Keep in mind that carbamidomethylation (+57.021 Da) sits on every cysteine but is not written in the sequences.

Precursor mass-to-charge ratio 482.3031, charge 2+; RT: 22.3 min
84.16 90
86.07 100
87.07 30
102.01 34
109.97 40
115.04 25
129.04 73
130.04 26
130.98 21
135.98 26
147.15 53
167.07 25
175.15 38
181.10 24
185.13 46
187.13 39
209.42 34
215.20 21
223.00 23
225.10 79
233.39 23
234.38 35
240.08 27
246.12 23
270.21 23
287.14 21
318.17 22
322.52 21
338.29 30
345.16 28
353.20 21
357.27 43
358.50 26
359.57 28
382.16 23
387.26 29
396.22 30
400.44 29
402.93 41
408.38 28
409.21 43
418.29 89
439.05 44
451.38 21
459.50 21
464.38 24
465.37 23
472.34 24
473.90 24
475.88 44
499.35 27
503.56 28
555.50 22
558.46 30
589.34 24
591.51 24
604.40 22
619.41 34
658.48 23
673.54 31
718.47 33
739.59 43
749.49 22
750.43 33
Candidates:
  SHLAPIVVK (prob. 0.99)
Elemental formula: C45H78N12O11
Calculated mass: 962.5913 Da
Precursor error: +0.4 ppm
Cleavages seen: 7 of 8
Source protein: DNA/RNA-binding protein KIN17 domain-containing protein (TGME49_286690, S8FBG8)
Protein positions: 497-505
Species: Toxoplasma gondii
Residues whose order the peaks leave open: P5-I6
Annotated peaks:
- y1, 147.15
- y2, 246.12
- y3, 345.16
- y5, 555.50
- y7, 739.59
- y8++, 439.05
- b2, 225.10
- b3, 338.29
- b4, 409.21
- b6, 619.41
- b7, 718.47
- Imm-L/I, 86.07
- Imm-H, 109.97

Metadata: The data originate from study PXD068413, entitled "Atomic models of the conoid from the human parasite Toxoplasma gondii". In terms of species, the sample is from Toxoplasma gondii. Protein cleavage by trypsin. Acquired on Orbitrap Eclipse. Fragment m/z values are accurate only to about 0.5.